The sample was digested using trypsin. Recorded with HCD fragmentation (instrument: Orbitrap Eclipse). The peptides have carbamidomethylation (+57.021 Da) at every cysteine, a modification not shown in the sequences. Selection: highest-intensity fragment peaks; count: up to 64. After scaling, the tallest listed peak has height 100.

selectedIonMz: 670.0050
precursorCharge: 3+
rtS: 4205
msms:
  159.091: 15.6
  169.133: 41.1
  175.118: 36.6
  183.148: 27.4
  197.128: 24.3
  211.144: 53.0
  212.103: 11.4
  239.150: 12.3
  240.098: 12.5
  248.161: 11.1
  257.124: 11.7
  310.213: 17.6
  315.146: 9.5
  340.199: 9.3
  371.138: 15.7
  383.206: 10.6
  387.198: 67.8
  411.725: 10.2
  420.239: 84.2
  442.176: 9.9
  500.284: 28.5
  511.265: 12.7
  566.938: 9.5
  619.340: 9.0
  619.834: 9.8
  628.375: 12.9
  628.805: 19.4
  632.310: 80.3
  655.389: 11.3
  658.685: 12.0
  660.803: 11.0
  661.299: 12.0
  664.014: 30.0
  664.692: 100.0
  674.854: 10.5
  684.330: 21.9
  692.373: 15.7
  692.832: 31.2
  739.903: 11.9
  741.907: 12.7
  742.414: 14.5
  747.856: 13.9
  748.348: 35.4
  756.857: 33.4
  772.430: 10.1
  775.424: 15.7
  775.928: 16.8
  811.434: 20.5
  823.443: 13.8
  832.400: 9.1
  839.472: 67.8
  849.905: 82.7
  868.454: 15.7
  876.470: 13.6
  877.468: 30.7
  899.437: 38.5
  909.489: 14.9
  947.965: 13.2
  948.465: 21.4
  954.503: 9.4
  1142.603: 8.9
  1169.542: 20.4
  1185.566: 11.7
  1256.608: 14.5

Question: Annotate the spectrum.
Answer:
y1+ +R	175.118
y3+ +PD	387.198
y4+ +I	500.284
y5+ +K	628.375
y6+ +N	742.414
y7+ +P	839.472
y7++	420.239
y8+ +D	954.503
y10+ +CA	1185.566
y11+ +A	1256.608
y11++	628.805
y12++ +Q	692.832
y13++ +Q	756.857
y14++ +W	849.905
y14+++	566.938
y15++ +V	899.437
y16++ +P	947.965
y16+++	632.310
b2+ +LP	211.144
b3+ +V	310.213
b7+	823.443
b10+ +CAD	1169.542
y7-NH3++	411.725
y13-H2O++	747.856
y13-NH3++	748.348
a2+	183.148
internal PV-CO	169.133
internal PV	197.128
internal PN	212.103
internal QQ	257.124
internal WQ	315.146
internal PNK	340.199
internal PVW	383.206
internal PVWQ	511.265
imm(W)	159.091
y16++ isotope	948.465

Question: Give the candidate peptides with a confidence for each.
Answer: LPVWQQACADPNKIPDR
Confidence: high, 99%